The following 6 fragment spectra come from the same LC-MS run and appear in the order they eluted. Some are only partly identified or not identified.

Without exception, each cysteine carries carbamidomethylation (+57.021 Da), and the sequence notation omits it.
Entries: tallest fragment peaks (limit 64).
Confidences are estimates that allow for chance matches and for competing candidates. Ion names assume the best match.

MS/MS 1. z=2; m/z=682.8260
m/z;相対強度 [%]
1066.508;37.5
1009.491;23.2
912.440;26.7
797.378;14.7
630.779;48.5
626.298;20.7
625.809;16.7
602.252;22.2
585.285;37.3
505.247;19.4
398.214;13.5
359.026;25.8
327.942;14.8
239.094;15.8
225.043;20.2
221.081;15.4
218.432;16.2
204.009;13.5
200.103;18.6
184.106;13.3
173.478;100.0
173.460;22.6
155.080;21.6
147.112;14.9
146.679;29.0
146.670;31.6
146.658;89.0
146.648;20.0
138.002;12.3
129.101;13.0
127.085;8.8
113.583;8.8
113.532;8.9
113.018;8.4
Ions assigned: nothing assigned
Peptide candidates: unknown
Measured neutral mass: 1363.637 Da

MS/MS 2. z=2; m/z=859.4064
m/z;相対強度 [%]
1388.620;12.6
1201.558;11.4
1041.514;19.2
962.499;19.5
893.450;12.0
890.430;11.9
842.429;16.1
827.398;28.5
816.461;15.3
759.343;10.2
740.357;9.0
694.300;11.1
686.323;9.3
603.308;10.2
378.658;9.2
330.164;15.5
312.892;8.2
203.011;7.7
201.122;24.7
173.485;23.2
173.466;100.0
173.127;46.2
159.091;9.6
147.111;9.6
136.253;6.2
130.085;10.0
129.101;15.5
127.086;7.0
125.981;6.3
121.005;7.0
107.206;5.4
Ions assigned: 129.101 -> y1-H2O | 130.085 -> y1-NH3 | 147.111 -> y1 | 159.091 -> immonium W | 173.127 -> a2 | 201.122 -> b2 | 330.164 -> b3 | 603.308 -> y5 | 740.357 -> y6 | 827.398 -> y7 | 1041.514 -> y9 | 1201.558 -> y10
Peptide candidates: {"SIEWCTISHAEQQK via the M+1 peak": 0.90}
Mods: only the fixed ones; Molecular formula: C73H113N21O25S; Monoisotopic mass: 1715.7937 Da; Share of listed intensity explained: 41%; Measured neutral mass: 1716.798 Da (M+1 peak)

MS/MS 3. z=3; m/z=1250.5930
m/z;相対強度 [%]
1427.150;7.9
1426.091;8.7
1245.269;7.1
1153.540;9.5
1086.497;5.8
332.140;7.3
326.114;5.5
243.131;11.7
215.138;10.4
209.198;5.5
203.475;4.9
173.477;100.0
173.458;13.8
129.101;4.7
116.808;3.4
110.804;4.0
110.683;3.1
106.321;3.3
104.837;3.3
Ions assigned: nothing assigned
Peptide candidates: unassigned
Measured neutral mass: 3748.757 Da

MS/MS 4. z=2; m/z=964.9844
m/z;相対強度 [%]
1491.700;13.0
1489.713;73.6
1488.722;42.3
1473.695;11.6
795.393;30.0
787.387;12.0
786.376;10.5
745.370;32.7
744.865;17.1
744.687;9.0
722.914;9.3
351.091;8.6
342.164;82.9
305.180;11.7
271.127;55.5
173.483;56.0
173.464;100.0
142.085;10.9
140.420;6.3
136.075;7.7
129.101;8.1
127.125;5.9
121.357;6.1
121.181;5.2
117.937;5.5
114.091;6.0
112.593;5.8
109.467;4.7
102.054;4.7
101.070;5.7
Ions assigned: 101.070 -> immonium Q | 102.054 -> immonium E | 114.091 -> a1 | 142.085 -> b1 | 271.127 -> b2 | 342.164 -> b3 | 744.865 -> y12++ | 787.387 -> y6 | 1488.722 -> y12 | 1489.713 -> y12 isotope
Peptide candidates: {"[+42.0106]-VEAVPESIQFPKEEER": 0.85}
Mods: acetylation on the N-terminus; Molecular formula: C85H133N21O30; Monoisotopic mass: 1927.9527 Da; Share of listed intensity explained: 47%; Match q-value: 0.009; Measured neutral mass: 1927.954 Da

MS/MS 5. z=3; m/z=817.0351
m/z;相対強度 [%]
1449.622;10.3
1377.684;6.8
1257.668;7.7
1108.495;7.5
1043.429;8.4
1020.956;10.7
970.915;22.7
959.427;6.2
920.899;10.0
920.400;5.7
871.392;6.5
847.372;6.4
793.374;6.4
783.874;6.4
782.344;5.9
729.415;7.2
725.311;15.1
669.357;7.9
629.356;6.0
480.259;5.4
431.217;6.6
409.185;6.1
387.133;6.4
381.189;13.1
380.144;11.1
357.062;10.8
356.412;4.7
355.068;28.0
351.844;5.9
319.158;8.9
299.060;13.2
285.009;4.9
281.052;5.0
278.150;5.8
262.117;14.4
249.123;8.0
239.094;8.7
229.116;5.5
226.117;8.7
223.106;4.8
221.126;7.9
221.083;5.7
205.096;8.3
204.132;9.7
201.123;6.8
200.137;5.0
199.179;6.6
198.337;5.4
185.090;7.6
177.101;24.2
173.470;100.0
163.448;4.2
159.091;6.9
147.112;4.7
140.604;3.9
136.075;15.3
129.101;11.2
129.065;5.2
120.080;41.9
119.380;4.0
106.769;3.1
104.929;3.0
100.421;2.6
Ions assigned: nothing assigned
Peptide candidates: unidentified
Measured neutral mass: 2448.083 Da

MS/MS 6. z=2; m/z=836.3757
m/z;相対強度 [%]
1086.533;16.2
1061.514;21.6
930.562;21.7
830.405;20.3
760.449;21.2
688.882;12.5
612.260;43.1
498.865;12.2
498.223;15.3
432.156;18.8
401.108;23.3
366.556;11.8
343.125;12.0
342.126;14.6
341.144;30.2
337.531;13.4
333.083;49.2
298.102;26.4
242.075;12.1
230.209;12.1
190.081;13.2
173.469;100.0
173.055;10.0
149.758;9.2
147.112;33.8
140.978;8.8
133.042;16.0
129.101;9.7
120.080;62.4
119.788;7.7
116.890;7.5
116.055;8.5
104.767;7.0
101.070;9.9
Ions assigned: nothing assigned
Peptide candidates: no peptide assigned
Measured neutral mass: 1670.737 Da

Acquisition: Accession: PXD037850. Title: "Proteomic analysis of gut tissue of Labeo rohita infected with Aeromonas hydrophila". This one is from Labeo rohita. Experimental condition: material: intestine tissue; treatment: vehicle (PBS injection); time: 48 hours post infection. Protease for the digest: trypsin. The mass spectrometer used was Orbitrap Fusion, with HCD as the fragmentation method.